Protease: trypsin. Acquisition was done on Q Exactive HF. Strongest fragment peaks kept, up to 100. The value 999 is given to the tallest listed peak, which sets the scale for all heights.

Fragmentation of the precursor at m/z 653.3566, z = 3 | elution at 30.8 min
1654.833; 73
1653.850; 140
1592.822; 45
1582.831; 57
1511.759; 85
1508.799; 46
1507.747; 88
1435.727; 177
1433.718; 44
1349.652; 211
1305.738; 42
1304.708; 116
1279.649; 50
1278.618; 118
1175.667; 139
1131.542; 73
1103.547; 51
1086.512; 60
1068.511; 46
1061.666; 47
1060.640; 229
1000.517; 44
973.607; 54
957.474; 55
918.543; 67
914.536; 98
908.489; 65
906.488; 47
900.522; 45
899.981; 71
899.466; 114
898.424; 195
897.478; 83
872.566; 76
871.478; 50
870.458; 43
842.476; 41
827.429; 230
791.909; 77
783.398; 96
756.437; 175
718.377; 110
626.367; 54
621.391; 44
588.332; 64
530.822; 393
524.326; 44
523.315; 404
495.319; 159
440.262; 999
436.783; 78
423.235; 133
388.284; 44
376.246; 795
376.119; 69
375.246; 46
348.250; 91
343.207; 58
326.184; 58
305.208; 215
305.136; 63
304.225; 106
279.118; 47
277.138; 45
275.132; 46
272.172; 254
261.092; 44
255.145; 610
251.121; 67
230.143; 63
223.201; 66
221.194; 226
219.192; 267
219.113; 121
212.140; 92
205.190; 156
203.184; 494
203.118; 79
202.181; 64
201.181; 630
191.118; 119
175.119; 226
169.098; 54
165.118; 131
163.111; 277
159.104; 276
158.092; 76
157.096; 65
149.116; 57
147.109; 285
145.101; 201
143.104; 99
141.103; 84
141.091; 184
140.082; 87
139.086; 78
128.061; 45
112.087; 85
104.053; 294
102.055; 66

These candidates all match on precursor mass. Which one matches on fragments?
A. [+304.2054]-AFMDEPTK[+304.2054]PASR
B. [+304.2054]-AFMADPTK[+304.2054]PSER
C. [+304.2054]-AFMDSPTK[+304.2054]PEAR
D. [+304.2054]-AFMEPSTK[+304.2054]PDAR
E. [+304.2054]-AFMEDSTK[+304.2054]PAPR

Chosen: E ([+304.2054]-AFMEDSTK[+304.2054]PAPR).

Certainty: confident
Fragment assignments:
102.055 Imm-E
104.053 Imm-M
112.087 Imm-R-NH3
141.103 int PA-CO
158.092 y1-NH3+
169.098 int PA
175.119 y1+
255.145 y2-NH3+
261.092 int ME
272.172 y2+
326.184 y3-NH3+
343.207 y3+
348.250 a1+
376.119 int MED
376.246 b1+
423.235 y4-NH3+
436.783 y5++
440.262 y4+
495.319 a2+
523.315 b2+
530.822 y7++
588.332 y8++
626.367 a3+
718.377 y10++
783.398 b4+
791.909 y11++
872.566 y5+
898.424 b5+
973.607 y6+
1060.640 y7+
1068.511 b7-H2O+
1086.512 b7+
1175.667 y8+
1304.708 y9+
1435.727 y10+
1582.831 y11+